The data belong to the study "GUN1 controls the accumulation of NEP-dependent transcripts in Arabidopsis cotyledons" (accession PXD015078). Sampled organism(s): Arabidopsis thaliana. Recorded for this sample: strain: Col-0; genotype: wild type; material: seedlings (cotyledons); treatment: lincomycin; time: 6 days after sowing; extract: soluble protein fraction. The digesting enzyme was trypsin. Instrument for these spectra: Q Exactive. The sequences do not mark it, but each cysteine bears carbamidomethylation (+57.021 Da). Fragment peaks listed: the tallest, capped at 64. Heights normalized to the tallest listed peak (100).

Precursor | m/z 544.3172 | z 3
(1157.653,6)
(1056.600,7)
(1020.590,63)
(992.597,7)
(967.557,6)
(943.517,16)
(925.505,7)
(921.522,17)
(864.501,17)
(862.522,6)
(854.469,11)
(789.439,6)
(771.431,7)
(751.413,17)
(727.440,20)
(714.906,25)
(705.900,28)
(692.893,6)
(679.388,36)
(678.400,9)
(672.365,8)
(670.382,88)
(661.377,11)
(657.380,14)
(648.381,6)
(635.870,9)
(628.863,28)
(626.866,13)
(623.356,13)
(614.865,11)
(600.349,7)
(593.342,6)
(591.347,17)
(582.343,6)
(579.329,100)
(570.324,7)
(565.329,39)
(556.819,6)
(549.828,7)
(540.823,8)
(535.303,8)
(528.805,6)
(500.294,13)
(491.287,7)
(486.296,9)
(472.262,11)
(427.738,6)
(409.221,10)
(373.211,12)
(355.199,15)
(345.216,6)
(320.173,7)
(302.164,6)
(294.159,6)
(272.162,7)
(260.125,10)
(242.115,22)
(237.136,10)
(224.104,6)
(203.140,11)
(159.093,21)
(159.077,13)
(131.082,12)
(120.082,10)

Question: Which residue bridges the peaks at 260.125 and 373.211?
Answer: They sit 113.086 apart, and that matches leucine or isoleucine (L/I) (residue mass 113.084).

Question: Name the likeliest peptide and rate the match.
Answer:
* ASTLLHQIGVHVTAIA, very strong

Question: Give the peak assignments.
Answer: 579.329 -> b11++ | 670.382 -> b13-H2O++ | 1020.590 -> b10 | 679.388 -> b13++ | 705.900 -> b14-H2O++ | 628.863 -> b12++ | 714.906 -> b14++ | 242.115 -> b3-H2O | 921.522 -> b9 | 751.413 -> b7 | 864.501 -> b8 | 355.199 -> b4-H2O | 159.077 -> b2 | 623.356 -> b6 | 373.211 -> b4 | 131.082 -> a2 | 203.140 -> y2 | 409.221 -> internal HVTA | 237.136 -> internal VH | 260.125 -> b3 | 486.296 -> b5 | 992.597 -> a10 | 272.162 -> internal VTA | 570.324 -> b11-H2O++ | 1157.653 -> b11 | 294.159 -> internal GVH | 345.216 -> a4 | 593.342 -> y6-H2O | 862.522 -> y9-H2O

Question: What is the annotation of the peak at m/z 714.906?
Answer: The peak at m/z 714.906 is b14++: the first 14 residues (ASTLLHQIGVHVTA), charge 2+.

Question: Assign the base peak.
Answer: The identity of the m/z 579.329 peak is b11++: the first 11 residues (ASTLLHQIGVH), charge 2+.

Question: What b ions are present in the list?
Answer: b2, b3, b4, b5, b6, b7, b8, b9, b10, b11, b12, b13 and b14.